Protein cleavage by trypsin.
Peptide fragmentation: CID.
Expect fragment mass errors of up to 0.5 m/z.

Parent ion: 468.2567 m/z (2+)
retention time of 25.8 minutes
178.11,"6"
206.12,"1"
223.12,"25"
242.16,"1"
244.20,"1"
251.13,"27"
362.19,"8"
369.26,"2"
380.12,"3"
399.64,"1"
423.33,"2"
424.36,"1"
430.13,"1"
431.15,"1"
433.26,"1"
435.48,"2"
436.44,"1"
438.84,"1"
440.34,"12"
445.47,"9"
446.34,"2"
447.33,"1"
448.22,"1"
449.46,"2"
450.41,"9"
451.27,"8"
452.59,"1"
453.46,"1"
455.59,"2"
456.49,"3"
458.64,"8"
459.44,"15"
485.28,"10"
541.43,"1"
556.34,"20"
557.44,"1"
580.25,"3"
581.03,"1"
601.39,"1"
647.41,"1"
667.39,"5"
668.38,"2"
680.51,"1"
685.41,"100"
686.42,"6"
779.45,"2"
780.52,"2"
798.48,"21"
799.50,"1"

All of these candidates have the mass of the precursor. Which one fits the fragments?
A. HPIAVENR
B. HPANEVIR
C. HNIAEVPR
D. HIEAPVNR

D: HIEAPVNR. In terms of matched b and y ions, the counts are 3 for A, 2 for B, 4 for C and 9 for D.

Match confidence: firm
Annotated peaks: 485.28 [y4]; 556.34 [y5]; 685.41 [y6]; 798.48 [y7]; 251.13 [b2]; 380.12 [b3]; 451.27 [b4]; 667.39 [y6-H2O]; 362.19 [b3-H2O]; 223.12 [a2]; 423.33 [a4]; 459.44 [parent-H2O++]; 557.44 [y5 iso1]; 686.42 [y6 iso1]; 799.50 [y7 iso1]